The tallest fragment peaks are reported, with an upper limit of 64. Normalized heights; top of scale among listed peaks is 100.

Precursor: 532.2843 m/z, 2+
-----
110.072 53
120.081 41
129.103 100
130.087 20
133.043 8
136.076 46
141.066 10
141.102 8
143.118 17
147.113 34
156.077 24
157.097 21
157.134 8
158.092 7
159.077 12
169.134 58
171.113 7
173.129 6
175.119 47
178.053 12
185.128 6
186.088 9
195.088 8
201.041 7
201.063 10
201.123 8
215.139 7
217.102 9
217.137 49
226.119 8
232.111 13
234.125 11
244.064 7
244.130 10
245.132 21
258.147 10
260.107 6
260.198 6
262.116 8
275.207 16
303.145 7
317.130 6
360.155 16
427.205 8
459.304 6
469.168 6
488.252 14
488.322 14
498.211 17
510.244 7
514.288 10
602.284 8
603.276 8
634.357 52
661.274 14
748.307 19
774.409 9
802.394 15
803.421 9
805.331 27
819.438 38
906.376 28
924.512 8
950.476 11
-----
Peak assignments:
y1-18 129.103
y5 634.357
a2 217.137
Imm-F 120.081
y7 819.438
y1 147.113
b2 245.132
y1-17 130.087
internal-PFD 360.155
y2 275.207
internal-PFDK 488.252
y8 950.476
b5-17 510.244
internal-MGQ 317.130
Candidate peptides:
  LMGQPFDKK, probability 99%
Modified residues: none
Chemical formula: C48H78N12O13S
Monoisotopic mass: 1062.5532 Da
Precursor mass error: +0.8 ppm
Explained intensity: 38%
Cleavages seen: 5 of 8
Protein match: EF-hand domain-containing protein (GEV33_011370, A0A8J6L9X2)
Stretches of unproven order: G3-Q4, P5-D7
Another precursor seems to contribute: GVTGSYYC[Carbamidomethyl]R (2+), giving b2 157.097, y1 175.119, b3 258.147, y3 498.211, y4 661.274, y5 748.307, y6 805.331, y7 906.376

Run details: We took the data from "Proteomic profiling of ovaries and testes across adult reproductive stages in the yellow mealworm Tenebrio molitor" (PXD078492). Taxonomy: Tenebrio molitor. Recorded for this sample: material: ovary; time: 1 days post-eclosion. The proteins had been digested by trypsin. Fragmentation was carried out by HCD, with Q Exactive HF as the instrument.